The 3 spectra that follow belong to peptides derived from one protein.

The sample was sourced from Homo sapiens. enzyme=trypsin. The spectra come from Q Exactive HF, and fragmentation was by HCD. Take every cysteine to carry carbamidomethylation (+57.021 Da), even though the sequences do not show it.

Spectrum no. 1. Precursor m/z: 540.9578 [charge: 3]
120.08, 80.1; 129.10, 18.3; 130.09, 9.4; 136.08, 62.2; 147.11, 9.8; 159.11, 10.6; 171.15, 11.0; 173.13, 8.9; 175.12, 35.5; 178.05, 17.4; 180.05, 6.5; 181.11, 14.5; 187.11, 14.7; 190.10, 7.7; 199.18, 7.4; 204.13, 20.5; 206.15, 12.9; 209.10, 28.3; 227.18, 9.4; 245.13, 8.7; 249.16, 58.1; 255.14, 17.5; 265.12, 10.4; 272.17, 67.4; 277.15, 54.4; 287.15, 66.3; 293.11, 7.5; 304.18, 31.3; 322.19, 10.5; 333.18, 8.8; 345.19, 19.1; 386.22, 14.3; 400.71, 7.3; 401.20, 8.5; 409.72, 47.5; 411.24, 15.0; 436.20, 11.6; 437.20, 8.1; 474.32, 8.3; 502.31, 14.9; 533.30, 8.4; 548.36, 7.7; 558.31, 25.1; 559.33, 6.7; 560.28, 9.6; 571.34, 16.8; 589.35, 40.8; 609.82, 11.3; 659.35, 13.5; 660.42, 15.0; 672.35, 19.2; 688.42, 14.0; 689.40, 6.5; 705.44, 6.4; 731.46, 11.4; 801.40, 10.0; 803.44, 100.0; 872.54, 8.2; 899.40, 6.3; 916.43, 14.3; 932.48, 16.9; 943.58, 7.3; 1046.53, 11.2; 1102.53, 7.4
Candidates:
- FRVVSVDENFRPR 99%
Fragment ions: 120.08 imm F, 159.11 int. VS-CO, 175.12 y1, 187.11 int. VS, 255.14 y2-NH3, 272.17 y2, 287.15 b2-NH3, 304.18 b2, 345.19 y5++, 386.22 b3-NH3, 400.71 y6-H2O++, 401.20 y6-NH3++, 409.72 y6++, 411.24 y3-NH3, 474.32 a4, 502.31 b4, 558.31 y4-NH3, 560.28 y9++, 571.34 b5-H2O, 589.35 b5, 609.82 y10++, 659.35 y11++, 660.42 a6, 672.35 y5-NH3, 688.42 b6, 801.40 y6-NH3, 803.44 b7, 916.43 y7-NH3, 932.48 b8, 1046.53 b9, 1102.53 y9-NH3
Probably co-isolated: HAIILLTDGK, 2+, precursor 540.82. Ions: 147.11 y1, 204.13 y2, 209.10 b2, 322.19 b3, 533.30 y5, 548.36 b5, 872.54 y8, 943.58 y9

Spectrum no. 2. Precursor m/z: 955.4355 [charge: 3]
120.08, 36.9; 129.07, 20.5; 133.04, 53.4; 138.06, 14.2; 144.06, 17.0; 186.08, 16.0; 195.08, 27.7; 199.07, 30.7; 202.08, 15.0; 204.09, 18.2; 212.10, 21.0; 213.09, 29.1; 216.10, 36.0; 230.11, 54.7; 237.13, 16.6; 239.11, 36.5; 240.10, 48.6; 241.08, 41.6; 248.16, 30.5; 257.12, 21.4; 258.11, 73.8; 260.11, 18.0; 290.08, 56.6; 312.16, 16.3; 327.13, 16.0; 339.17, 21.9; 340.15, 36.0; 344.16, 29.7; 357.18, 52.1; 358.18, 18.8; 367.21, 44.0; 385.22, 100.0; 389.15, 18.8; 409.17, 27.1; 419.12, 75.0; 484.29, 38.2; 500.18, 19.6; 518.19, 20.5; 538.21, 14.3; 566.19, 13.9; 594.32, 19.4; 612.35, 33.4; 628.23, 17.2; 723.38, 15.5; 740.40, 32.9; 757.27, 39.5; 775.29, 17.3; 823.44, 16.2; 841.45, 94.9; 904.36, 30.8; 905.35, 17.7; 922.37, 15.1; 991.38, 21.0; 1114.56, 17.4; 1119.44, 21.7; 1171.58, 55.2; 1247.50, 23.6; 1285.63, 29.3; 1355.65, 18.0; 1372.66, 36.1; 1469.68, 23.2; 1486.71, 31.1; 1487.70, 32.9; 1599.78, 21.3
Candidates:
- QEVCEEFSQQLNSNGCITQQVHTK 99%
Fragment ions: 120.08 imm F, 133.04 imm C(cam), 202.08 int. NS, 216.10 int. SQ, 230.11 a2, 237.13 int. VH, 239.11 int. HT, 240.10 b2-H2O, 241.08 b2-NH3, 248.16 y2, 257.12 int. QQ, 258.11 b2, 260.11 int. VC, 290.08 int. CE, 339.17 b3-H2O, 340.15 b3-NH3, 344.16 int. SQQ, 357.18 b3, 367.21 y3-H2O, 385.22 y3, 389.15 int. EVC, 419.12 int. CEE, 484.29 y4, 500.18 b4-NH3, 518.19 int. EVCE, 566.19 int. CEEF, 612.35 y5, 628.23 b5-H2O, 723.38 y6-NH3, 740.40 y6, 757.27 b6-H2O, 775.29 b6, 823.44 y7-H2O, 841.45 y7, 904.36 b7-H2O, 922.37 b7, 991.38 b8-H2O, 1114.56 y9, 1119.44 b9-H2O, 1171.58 y10, 1247.50 b10-H2O, 1285.63 y11, 1355.65 y12-NH3, 1372.66 y12, 1469.68 y13-NH3, 1486.71 y13, 1599.78 y14

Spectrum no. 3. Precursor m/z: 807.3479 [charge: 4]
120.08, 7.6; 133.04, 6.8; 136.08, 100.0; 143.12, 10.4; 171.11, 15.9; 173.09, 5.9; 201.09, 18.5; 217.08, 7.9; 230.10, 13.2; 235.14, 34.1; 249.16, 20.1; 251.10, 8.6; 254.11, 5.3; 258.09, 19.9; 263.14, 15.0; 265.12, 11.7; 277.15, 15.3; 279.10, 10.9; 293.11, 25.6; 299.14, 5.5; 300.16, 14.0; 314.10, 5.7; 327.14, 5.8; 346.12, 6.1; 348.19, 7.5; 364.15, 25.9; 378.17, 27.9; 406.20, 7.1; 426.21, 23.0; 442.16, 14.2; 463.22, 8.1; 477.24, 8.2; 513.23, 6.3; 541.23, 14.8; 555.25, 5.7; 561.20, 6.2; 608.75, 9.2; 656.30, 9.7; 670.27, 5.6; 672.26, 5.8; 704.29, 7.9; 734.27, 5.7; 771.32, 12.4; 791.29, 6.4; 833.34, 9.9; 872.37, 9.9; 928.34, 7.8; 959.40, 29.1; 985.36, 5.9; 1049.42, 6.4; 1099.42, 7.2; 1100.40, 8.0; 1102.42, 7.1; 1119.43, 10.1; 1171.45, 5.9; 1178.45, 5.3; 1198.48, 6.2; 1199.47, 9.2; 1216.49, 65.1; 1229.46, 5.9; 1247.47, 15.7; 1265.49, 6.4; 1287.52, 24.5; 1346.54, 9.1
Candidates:
- VYDYYETDESVVAEYIAPCSTDTEHGNV 99%
Fragment ions: 133.04 imm C(cam), 136.08 imm Y, 143.12 int. VA-CO, 171.11 int. VA, 173.09 int. AE-CO, 201.09 int. AE, 217.08 int. TD, 230.10 int. PC-CO, 235.14 a2, 249.16 int. YI-CO, 251.10 int. YD-CO, 258.09 int. PC, 263.14 b2, 265.12 int. YE-CO, 277.15 int. YI, 279.10 int. YD, 293.11 int. YE, 299.14 int. YY-CO, 300.16 int. VAE, 327.14 int. YY, 346.12 int. ETD, 348.19 int. YIA, 364.15 int. AEY, 378.17 b3, 406.20 int. EYI, 426.21 y4, 442.16 int. YDY, 463.22 int. VAEY, 477.24 int. AEYI, 513.23 a4, 541.23 b4, 555.25 y5, 561.20 int. PCSTD, 608.75 y11++, 656.30 y6, 704.29 b5, 771.32 y7, 833.34 b6, 872.37 y8, 959.40 y9, 1049.42 b8, 1102.42 y10-NH3, 1119.43 y10, 1178.45 b9, 1198.48 y11-H2O, 1199.47 y11-NH3, 1216.49 y11, 1247.47 b10-H2O, 1265.49 b10, 1287.52 y12, 1346.54 b11-H2O

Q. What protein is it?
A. Pregnancy zone protein (PZP, P20742).

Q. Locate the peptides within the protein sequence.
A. FRVVSVDENFRPR (145-157), QEVCEEFSQQLNSNGCITQQVHTK (280-303), VYDYYETDESVVAEYIAPCSTDTEHGNV (1455-1482).

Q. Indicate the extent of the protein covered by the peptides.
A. Covered residues: 65/1482 (4%).